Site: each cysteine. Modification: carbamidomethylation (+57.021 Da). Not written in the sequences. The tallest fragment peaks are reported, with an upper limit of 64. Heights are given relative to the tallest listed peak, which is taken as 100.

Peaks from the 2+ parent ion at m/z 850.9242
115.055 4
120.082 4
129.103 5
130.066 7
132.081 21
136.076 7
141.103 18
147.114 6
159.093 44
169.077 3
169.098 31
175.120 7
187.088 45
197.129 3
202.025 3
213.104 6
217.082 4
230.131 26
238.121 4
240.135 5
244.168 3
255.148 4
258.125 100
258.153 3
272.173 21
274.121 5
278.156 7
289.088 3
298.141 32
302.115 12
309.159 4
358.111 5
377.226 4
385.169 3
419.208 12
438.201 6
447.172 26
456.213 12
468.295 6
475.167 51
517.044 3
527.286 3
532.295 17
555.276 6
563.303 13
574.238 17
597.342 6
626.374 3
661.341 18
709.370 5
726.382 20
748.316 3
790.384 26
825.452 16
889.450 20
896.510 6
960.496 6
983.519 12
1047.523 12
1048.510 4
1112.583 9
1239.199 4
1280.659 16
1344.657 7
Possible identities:
* AWVPAESAVEELM[+15.9949]PR | 99%
Calculated monoisotopic mass: 1699.8240 Da | Precursor error: +5.8 ppm | Bonds covered: 11 of 14 | Protein match: Gem-associated protein 2 (GEMIN2, O14893) | Organism: Homo sapiens | Precursor neutral mass: 1699.834 Da | Residues the ladder does not order: A1-W2, P4-E6
Annotation:
imm. W: 159.09
y1: 175.12
a2: 230.13
y2-17: 255.15
b2: 258.13
y2: 272.17
int PAE: 298.14
y3: 419.21
int PAESA: 456.21
y4-64: 468.30
y4: 532.30
y5-64: 597.34
y5: 661.34
y6-64: 726.38
y6: 790.38
y7-64: 825.45
y7: 889.45
y8: 960.50
y9-64: 983.52
y9: 1047.52
y12-64: 1280.66
y12: 1344.66

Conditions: Species: Homo sapiens. Fragmentation was done with HCD.